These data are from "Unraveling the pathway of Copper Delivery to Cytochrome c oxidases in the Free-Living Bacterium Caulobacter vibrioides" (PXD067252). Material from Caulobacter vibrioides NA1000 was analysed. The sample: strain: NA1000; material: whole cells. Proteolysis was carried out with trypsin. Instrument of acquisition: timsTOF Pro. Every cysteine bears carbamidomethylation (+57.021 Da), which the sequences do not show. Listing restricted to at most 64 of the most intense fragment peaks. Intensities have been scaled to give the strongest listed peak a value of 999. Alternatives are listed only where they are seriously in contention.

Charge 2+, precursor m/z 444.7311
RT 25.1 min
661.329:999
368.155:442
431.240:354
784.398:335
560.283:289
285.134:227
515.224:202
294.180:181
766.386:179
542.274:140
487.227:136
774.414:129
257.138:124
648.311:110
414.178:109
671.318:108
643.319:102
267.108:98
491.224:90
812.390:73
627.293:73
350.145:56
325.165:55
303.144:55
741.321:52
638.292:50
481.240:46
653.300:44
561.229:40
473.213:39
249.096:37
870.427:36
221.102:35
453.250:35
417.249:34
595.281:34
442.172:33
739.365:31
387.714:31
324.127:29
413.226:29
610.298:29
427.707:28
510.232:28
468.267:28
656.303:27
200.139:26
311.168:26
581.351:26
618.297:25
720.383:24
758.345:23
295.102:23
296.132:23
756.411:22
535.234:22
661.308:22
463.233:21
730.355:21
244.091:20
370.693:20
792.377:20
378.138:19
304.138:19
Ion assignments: 294.180 (y2+ +FK) | 431.240 (y3+ +H) | 560.283 (y4+ +E) | 661.329 (y5+ +T) | 774.414 (y6+ +L) | 387.714 (y6++) | 595.281 (b5+) | 413.226 (y3-H2O+) | 542.274 (y4-H2O+) | 643.319 (y5-H2O+) | 756.411 (y6-H2O+) | 311.168 (b3-H2O+) | 200.139 (a2+) | 350.145 (TEH-H2O internal) | 368.155 (TEH internal) | 414.178 (EHF internal) | 481.240 (LTEH internal) | 515.224 (TEHF internal)
Proposed peptide: NLTEHFK (99%)
Modified residues: none; Elemental formula: C40H61N11O12; Calculated mass: 887.4501 Da; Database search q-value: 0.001; Protein's organism: Caulobacter vibrioides; Observed mass: 887.448 Da; Termini: one end was not made by the enzyme